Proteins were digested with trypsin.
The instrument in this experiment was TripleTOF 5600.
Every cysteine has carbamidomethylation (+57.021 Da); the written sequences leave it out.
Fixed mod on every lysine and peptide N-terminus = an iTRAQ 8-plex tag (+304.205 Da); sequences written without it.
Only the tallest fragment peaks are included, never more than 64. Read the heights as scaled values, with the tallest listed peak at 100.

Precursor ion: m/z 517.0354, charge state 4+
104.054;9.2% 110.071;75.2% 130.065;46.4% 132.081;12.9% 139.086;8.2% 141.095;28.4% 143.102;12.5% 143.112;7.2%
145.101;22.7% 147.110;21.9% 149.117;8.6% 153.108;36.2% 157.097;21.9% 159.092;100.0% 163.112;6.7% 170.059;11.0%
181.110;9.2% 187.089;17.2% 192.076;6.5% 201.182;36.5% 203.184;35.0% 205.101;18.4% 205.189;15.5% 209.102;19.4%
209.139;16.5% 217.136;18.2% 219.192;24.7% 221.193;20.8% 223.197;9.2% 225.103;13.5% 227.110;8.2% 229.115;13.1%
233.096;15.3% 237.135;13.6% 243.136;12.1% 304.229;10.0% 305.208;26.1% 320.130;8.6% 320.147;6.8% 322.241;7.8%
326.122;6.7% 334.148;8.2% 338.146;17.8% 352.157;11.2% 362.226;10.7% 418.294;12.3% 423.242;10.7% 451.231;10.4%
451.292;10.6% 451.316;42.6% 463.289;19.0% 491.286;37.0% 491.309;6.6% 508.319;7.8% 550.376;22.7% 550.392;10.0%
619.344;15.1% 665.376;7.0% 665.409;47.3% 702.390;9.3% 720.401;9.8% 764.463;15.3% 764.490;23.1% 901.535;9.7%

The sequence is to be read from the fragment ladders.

Converting the precursor at m/z 517.0354 (4+) to neutral mass gives 2064.112 Da.

For the y series, read from the C-terminus and start from water plus a proton (19.018):
y1 451.316: +432.298 = K(+304.21)
y2 550.392: +99.076 = V
y3 665.409: +115.017 = D
y4 764.490: +99.081 = V
y5 901.535: +137.045 = H
Intact peptide (MH+) less the final y ion: 1163.58 = an unassigned stretch

b-ion ladder, read starting at the N-terminus, from a single proton (1.007):
b1 491.286: +490.279 = W with the terminal +304.21
b2 619.344: +128.058 = Q
b3 720.401: +101.057 = T

The complement of y 901.535 lies 444.19 from b 720.401: an unassigned stretch

Partial sequence: WQT{444.19}HVDVK.

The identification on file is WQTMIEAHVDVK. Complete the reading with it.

444.19 = MIEA (calculated 444.204)
Whole peptide: calculated 2064.129 Da, measured 2064.112.

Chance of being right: 99%
Annotated peaks:
immonium M	104.054
immonium H	110.071
immonium W	159.092
cleaved tag	305.208
EAH internal	338.146
HVD internal	352.157
IEAH internal	451.231
y_1+	451.316
a_1+	463.289
b_1+	491.286
y_2+	550.392
b_2+	619.344
y_3+	665.409
b_3-H2O+	702.390
b_3+	720.401
y_4+	764.490
y_5+	901.535